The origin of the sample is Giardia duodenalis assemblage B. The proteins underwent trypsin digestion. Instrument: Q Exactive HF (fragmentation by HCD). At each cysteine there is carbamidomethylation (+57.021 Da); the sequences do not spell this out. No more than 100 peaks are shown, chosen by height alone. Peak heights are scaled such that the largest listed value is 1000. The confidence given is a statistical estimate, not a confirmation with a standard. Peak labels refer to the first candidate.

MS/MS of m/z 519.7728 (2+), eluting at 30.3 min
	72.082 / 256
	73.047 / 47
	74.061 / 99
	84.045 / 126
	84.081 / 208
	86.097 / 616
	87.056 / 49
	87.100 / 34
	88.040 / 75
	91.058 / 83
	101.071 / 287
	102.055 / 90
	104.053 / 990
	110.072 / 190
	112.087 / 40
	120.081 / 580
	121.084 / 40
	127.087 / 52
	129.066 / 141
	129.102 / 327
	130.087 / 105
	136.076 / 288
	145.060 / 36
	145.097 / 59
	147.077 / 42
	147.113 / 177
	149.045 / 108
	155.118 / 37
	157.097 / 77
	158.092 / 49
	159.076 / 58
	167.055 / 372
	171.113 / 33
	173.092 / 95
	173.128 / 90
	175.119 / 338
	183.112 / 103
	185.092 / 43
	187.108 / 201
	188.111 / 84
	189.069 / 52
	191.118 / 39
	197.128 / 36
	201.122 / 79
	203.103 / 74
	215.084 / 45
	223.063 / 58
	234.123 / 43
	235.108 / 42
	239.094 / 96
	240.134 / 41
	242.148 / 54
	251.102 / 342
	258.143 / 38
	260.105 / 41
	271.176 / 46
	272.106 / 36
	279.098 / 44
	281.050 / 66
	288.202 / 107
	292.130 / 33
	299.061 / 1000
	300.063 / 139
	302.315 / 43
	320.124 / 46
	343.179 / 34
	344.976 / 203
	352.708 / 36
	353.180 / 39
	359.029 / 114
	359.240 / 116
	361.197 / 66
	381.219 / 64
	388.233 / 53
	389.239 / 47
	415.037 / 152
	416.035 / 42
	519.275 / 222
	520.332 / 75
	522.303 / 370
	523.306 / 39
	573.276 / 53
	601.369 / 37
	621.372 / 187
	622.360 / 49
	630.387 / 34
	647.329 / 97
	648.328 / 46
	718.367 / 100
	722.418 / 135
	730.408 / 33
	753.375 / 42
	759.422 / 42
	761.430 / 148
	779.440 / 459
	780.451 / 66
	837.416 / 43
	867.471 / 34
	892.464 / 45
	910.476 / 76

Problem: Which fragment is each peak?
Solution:
175.119	y1
288.202	y2
359.240	y3
522.303	y4
621.372	y5
722.418	y6
779.440	y7
910.476	y8
129.066	b2
260.105	b3
158.092	y1-NH3
271.176	y2-NH3
352.708	y6-H2O++
761.430	y7-H2O
381.219	y7-H2O++
892.464	y8-H2O
101.071	a2
240.134	int(GTV-H2O)
258.143	int(GTV)
72.082	immonium V
74.061	immonium T
86.097	immonium L/I
104.053	immonium M
112.087	immonium R-NH3
136.076	immonium Y
87.100	immonium L/I iso1
523.306	y4 iso1
780.451	y7 iso1

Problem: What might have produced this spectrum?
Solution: GAMGTVYALR
Confidence: almost certain, 99%

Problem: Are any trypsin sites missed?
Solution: No site was missed.

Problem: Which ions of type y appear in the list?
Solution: y1, y2, y3, y4, y5, y6, y7 and y8.